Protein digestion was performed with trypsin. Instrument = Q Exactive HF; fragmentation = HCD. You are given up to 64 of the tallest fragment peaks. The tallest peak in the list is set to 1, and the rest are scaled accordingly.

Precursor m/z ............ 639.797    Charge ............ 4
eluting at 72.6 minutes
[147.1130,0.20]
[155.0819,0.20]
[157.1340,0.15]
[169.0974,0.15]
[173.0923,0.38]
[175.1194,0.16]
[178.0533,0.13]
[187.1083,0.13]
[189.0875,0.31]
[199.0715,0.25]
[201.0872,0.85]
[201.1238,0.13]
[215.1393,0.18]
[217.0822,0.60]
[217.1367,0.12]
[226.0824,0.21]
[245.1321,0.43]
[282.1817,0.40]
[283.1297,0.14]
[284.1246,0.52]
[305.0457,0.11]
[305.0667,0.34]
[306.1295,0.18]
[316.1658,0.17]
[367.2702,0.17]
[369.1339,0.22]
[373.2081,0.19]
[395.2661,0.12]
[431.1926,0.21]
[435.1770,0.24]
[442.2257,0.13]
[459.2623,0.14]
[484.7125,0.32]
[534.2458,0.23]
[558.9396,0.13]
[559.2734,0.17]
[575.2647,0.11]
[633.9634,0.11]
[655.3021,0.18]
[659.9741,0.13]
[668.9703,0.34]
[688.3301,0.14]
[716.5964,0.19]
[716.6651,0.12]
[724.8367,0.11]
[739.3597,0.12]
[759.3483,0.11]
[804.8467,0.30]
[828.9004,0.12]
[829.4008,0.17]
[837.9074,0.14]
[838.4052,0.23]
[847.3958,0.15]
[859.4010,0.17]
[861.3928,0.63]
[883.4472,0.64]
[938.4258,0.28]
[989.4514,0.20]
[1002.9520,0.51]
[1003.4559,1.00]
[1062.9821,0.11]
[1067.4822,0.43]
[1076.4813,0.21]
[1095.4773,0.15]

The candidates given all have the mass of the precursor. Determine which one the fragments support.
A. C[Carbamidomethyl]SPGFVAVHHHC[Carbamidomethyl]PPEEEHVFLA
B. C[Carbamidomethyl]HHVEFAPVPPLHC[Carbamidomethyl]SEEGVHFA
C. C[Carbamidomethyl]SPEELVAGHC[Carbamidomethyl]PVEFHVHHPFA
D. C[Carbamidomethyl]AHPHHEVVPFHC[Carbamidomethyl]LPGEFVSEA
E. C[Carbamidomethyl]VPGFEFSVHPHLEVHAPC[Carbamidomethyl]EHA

The answer is D, C[Carbamidomethyl]AHPHHEVVPFHC[Carbamidomethyl]LPGEFVSEA.

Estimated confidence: near certain, 99%
Annotation:
- y2-H2O, 201.0872
- int PGE, 284.1246
- y3, 306.1295
- b3, 369.1339
- int PGEF, 431.1926
- b7++, 435.1770
- b8++, 484.7125
- b9++, 534.2458
- int PFHC[Carbamidomethyl]L, 655.3021
- b17+++, 668.9703
- b12++, 724.8367
- b13++, 804.8467
- b14++, 861.3928
- b16++, 938.4258
- b17++, 1002.9520
- b17++ iso1, 1003.4559
- b9, 1067.4822
- b18++, 1076.4813